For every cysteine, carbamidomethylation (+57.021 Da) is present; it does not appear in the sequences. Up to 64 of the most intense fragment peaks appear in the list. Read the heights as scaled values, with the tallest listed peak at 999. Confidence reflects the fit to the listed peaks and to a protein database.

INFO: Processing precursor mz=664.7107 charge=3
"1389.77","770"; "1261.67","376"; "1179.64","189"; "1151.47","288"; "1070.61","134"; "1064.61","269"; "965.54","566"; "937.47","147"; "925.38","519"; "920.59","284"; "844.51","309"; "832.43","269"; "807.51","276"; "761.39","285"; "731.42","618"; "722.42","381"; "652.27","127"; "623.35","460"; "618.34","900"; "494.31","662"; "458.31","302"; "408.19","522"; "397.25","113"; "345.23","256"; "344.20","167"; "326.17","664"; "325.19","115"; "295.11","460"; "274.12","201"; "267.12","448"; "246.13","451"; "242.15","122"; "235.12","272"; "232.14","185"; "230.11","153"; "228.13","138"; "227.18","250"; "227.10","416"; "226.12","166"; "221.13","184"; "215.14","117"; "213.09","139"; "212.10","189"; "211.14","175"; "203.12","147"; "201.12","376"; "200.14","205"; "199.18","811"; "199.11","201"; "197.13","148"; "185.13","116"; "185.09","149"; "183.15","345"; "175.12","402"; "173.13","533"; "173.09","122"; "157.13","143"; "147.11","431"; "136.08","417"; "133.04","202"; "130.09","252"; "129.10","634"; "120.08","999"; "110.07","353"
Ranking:
1. LLQTFPLDVGSVVGFSGKK (prob. 0.90)
Mods: none
Chemical formula: C93H150N22O26
Calculated mass: 1991.1092 Da
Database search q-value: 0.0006
Measured neutral mass: 1991.110 Da
Ion assignments: 147.11 (y1+); 623.35 (y6+); 722.42 (y7+); 965.54 (y10+); 1064.61 (y11+); 1179.64 (y12+); 1389.77 (y14+); 227.18 (b2+); 129.10 (y1-H2O+); 130.09 (y1-NH3+); 199.18 (a2+); 326.17 (internal PLD); 120.08 (imm F)

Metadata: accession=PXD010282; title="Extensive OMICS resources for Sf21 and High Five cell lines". The study's record names Spodoptera frugiperda and Trichoplusia ni. The protein sample was treated with trypsin for digestion. Peaks come from MaxQuant's processed lists, in which most multiply charged fragments are given as 1+.